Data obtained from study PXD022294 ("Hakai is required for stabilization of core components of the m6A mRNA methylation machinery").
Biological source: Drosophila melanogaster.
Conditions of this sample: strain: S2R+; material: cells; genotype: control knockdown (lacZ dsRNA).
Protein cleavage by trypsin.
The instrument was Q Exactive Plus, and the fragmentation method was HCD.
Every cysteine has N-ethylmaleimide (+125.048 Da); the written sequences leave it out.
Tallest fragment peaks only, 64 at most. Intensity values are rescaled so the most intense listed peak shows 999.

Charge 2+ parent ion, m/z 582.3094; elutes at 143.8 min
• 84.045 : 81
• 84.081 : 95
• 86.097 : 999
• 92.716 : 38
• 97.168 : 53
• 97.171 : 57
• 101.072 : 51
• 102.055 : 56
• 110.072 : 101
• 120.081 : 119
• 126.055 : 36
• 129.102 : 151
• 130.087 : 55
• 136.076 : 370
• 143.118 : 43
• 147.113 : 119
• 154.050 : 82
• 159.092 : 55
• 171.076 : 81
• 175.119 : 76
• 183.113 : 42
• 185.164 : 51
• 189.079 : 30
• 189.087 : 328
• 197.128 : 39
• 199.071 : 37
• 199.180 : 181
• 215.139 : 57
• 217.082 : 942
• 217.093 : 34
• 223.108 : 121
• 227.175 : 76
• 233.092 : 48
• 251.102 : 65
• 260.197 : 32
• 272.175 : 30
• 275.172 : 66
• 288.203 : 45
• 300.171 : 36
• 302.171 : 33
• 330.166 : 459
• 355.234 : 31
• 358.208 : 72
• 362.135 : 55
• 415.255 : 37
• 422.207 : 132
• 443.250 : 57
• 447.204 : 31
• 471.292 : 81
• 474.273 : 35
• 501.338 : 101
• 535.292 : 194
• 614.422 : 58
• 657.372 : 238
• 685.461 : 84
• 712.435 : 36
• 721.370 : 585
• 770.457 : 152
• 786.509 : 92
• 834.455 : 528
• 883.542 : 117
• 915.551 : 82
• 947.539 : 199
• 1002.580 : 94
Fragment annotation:
* 86.097 = immonium L/I
* 217.082 = b(2)
* 721.370 = y(6)
* 834.455 = y(7)
* 330.166 = b(3)
* 189.087 = a(2)
* 657.372 = y(6)-CH4SO
* 947.539 = y(8)
* 535.292 = y(5)
* 199.180 = internal IL-CO
* 770.457 = y(7)-CH4SO
* 129.102 = y(1)-H2O
* 422.207 = y(4)
* 147.113 = y(1)
* 883.542 = y(8)-CH4SO
* 84.081 = immonium K-NH3
* 84.045 = immonium E-H2O
* 471.292 = y(5)-CH4SO
* 227.175 = internal IL
* 358.208 = y(4)-CH4SO
* 275.172 = y(3)
* 443.250 = b(4)
* 102.055 = immonium E
* 130.087 = y(1)-NH3
* 159.092 = immonium W
* 199.071 = b(2)-H2O
* 415.255 = a(4)
* 300.171 = internal LW
* 474.273 = y(8)^2
* 302.171 = a(3)
* 447.204 = internal WLM[Oxidation]
* 272.175 = internal LW-CO
Sequences that fit:
#1 SEILWLM[Oxidation]GAK (prob. 0.99)
PTMs: oxidation on M7 | Monoisotopic mass: 1162.6056 Da | Share of listed intensity explained: 73% | From protein: Pre-mRNA-processing factor 6 (Prp6, Q9VVU6) | Residues: 597-606 | Organism: Drosophila melanogaster | Residues the ladder does not order: S1-E2, G8-A9